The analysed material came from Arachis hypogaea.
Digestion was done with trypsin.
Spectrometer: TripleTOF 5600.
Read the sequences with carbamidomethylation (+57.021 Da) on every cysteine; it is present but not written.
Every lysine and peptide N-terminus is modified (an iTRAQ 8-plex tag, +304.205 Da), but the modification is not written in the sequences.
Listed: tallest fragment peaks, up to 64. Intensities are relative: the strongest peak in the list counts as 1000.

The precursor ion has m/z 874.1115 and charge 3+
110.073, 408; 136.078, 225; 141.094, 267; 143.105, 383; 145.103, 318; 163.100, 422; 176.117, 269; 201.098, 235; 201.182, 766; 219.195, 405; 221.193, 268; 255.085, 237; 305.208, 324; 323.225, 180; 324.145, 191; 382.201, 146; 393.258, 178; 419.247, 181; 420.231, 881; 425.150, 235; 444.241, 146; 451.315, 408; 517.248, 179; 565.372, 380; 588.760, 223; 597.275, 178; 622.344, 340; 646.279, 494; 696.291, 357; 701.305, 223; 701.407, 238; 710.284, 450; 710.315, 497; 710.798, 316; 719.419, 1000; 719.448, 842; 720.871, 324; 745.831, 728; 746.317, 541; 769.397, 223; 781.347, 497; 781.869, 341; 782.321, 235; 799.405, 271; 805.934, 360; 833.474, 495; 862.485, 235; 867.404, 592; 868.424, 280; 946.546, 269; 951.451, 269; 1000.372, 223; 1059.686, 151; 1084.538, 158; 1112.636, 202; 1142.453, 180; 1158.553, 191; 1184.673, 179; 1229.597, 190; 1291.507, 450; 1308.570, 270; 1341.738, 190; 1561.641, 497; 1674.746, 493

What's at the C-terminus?
The residue is lysine (K).

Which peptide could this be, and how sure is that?
1. DFGGADHGDDQAALLNPGNK	0.99

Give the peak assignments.
ion	m/z
H immonium	110.073
y1	451.315
y2	565.372
b9++	588.760
b10++	646.279
b11-H2O++	701.305
b11++	710.315
y4	719.448
b12++	745.831
b13++	781.347
y5	833.474
b6	867.404
precursor-NH3+++	868.424
y6	946.546
b16++	951.451
y9-NH3	1184.673
b14	1674.746

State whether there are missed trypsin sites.
Count: 0.